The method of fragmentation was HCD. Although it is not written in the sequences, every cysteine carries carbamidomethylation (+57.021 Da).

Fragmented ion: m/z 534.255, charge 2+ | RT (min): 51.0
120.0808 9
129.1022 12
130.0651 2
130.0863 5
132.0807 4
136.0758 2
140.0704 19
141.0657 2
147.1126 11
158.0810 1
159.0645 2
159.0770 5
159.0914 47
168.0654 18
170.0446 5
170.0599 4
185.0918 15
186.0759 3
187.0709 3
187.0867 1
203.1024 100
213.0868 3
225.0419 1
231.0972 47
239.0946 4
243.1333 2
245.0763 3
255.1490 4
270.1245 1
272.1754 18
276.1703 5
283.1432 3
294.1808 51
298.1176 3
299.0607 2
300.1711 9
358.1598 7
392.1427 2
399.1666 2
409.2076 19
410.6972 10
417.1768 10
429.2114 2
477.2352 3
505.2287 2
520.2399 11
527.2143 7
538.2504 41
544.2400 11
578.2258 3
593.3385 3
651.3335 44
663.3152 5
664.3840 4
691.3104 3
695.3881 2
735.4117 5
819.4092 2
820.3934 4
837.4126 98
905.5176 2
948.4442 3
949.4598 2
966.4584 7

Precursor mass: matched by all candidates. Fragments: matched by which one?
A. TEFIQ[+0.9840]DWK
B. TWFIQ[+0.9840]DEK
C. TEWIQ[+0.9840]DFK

TEWIQ[+0.9840]DFK (C). Tally of matched b and y ions: 4 for A, 2 for B and 9 for C.

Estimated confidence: 99%
Fragment ions: 120.0808 [immonium F], 129.1022 [y1-18], 130.0863 [y1-17], 147.1126 [y1], 159.0914 [immonium W], 203.1024 [a2], 213.0868 [b2-18], 231.0972 [b2], 243.1333 [internal IQ[+0.9840]], 245.0763 [internal Q[+0.9840]D], 272.1754 [internal WI-28], 276.1703 [y2-18], 294.1808 [y2], 300.1711 [internal WI], 358.1598 [internal IQ[+0.9840]D], 392.1427 [internal Q[+0.9840]DF], 399.1666 [b3-18], 409.2076 [y3], 410.6972 [y6-17^2], 417.1768 [b3], 429.2114 [internal EWI], 505.2287 [internal IQ[+0.9840]DF], 520.2399 [y4-18], 538.2504 [y4], 544.2400 [internal WIQ[+0.9840]D], 651.3335 [y5], 819.4092 [y6-18], 820.3934 [y6-17], 837.4126 [y6], 948.4442 [y7-18], 966.4584 [y7]